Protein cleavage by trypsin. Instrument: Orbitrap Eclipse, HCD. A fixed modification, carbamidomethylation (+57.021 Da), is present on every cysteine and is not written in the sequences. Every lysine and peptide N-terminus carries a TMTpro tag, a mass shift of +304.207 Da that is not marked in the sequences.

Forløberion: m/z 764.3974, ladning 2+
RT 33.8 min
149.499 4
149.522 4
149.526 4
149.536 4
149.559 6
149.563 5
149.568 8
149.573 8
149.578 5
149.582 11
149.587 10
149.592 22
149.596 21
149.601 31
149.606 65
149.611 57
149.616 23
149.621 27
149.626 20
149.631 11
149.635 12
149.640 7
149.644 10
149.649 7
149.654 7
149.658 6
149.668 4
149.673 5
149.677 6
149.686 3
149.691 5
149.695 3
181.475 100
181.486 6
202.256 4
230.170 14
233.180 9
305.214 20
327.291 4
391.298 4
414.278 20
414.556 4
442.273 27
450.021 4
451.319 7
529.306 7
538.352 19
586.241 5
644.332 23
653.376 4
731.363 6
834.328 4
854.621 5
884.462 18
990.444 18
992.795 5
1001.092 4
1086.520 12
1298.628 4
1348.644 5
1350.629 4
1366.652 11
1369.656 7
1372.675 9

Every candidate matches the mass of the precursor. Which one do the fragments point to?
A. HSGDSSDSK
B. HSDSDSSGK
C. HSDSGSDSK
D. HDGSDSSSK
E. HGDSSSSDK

The answer is C. For the b and y ions, the match counts are 7 for A, 7 for B, 10 for C, 5 for D and 4 for E.

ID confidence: firm
Peak annotations: 442.273 [b1]; 644.332 [b3]; 305.214 [cleaved tag]; 414.278 [a1]; 538.352 [y2]; 990.444 [b7]; 884.462 [y6]; 1086.520 [y8]; 529.306 [b2]; 451.319 [y1]; 731.363 [b4]; 653.376 [y3]